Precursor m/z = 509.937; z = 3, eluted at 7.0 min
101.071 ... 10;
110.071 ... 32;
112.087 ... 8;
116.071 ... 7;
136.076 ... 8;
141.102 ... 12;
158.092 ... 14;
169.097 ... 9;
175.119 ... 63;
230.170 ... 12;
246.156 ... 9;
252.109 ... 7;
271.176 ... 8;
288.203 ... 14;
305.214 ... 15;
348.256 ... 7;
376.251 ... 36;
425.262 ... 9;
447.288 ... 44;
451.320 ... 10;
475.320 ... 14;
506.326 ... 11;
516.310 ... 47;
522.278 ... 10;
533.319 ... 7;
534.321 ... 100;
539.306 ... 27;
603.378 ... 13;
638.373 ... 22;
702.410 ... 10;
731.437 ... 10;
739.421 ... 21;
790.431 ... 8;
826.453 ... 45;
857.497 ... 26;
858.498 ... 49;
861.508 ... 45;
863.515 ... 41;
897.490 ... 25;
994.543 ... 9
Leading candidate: (tmtpro)-VRGDNYC(cam)ALR, probability 60%
Fragment ions:
175.12,y1
305.21,tag ion
288.20,y2
158.09,y1-NH3
271.18,y2-NH3
112.09,imm R-NH3
136.08,imm Y

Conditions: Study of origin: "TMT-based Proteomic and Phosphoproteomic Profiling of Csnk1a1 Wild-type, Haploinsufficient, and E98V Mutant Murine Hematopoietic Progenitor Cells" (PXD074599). This one is from Mus musculus. The sample: material: hematopoietic progenitor cells; extract: total proteome; mixed genotypes: Csnk1a1 wild type, heterozygous floxed, haploinsufficient, E98V mutant; fraction: 28. Proteolytic enzyme: trypsin. For these measurements the instrument was Orbitrap Exploris 480 and fragmentation was done by HCD.